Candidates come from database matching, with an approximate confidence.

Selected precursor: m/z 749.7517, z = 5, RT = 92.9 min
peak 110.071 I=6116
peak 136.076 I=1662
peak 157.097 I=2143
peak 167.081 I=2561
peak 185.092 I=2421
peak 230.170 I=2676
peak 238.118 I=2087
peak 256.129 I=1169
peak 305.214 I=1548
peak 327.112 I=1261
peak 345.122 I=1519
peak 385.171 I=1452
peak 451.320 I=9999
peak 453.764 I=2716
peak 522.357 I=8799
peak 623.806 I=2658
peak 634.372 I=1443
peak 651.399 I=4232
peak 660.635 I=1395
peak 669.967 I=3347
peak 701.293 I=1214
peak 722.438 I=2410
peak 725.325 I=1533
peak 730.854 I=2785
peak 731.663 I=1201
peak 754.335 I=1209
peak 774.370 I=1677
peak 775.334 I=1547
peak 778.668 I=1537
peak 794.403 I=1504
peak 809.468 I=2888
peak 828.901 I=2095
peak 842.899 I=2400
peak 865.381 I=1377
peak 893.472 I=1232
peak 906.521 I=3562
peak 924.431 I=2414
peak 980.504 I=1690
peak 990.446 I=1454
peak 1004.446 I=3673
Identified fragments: 451.320 [y1 +K(tmtpro)], 522.357 [y2 +A], 651.399 [y3 +E], 722.438 [y4 +A], 809.468 [y5 +S], 906.521 [y6 +P], 453.764 [y6++], 634.372 [b3 +(tmtpro)-SLE], 794.403 [b4 +C(cam)], 893.472 [b5 +V], 980.504 [b6 +S], 623.806 [b8++ +HE], 730.854 [b10++ +VD], 774.370 [b11++ +S], 842.899 [b12++ +H], 924.431 [b13++ +Y], 1004.446 [b14++ +C(cam)], 669.967 [b14+++], 865.381 [b19+++], 157.097 [int PS-CO], 167.081 [int PS-H2O], 185.092 [int PS], 238.118 [int PSA-H2O], 256.129 [int PSA], 327.112 [int C(cam)PS-H2O], 345.122 [int C(cam)PS], 385.171 [int PSAE], 701.293 [int PSC(cam)LEN], 110.071 [H immonium], 136.076 [Y immonium], 305.214 [intact tag]
Peptide matches: {"(tmtpro)-SLEC(cam)VSHEVDSHYC(cam)PSC(cam)LENMPSAEAK(tmtpro)": "99%"}
PTMs: a TMTpro tag on the N-terminus, carbamidomethylation on C4, carbamidomethylation on C14, carbamidomethylation on C17 and a TMTpro tag on K27
Molecular formula: C144[13C]14H248N38[15N]4O54S4
Monoisotopic mass: 3743.7185 Da
Share of listed intensity explained: 85%
Bond coverage: 17 of 26
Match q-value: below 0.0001
From protein: Dynactin subunit 4 (DCTN4, Q9UJW0)
Position in protein: 38-64

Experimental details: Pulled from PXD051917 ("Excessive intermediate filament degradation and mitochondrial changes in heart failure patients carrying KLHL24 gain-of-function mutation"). Species: Homo sapiens. Digested with trypsin. The fragmentation method was HCD, and the measurements were made on Orbitrap Exploris 480.